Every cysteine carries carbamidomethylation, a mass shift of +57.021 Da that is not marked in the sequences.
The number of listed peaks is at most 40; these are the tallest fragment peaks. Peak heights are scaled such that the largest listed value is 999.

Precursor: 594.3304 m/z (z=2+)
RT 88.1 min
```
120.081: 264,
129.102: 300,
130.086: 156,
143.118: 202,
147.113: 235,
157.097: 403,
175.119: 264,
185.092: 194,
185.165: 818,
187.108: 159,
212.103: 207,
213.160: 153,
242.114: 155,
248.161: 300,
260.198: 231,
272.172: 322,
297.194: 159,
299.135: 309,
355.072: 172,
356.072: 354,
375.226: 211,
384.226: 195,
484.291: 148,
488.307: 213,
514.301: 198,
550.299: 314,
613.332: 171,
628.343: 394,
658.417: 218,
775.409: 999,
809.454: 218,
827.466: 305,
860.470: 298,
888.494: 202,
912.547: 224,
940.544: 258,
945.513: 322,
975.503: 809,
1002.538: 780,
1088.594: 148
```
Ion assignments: 185.165 a2, 975.503 y9, 129.102 y1-H2O, 860.470 y8, 147.113 y1, 260.198 y2, 658.417 y6, 488.307 y4, 375.226 y3, 130.086 y1-NH3, 213.160 b2, 1088.594 y10
Proposed sequence: VLDSDGILDLK
Assignment confidence: secure, 99%
Chemical formula: C52H90N12O19; Calculated monoisotopic mass: 1186.6445 Da; Precursor error: +1.5 ppm; Protein match: Probable soluble pyridine nucleotide transhydrogenase (sthA, P9WHH5); Protein's organism: Mycobacterium tuberculosis
Likely also present: SPGGIFNELPR, 2+, precursor 593.81. Ions: 175.119 y1, 185.092 b2, 242.114 b3, 272.172 y2, 299.135 b4, 514.301 y4, 628.343 y5, 775.409 y6, 888.494 y7, 945.513 y8, 1002.538 y9

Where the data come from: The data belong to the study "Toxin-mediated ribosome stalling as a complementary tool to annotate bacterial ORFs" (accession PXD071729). Sample origin: Mycobacterium tuberculosis H37Rv. Enzyme: trypsin. The instrument used was Orbitrap Eclipse.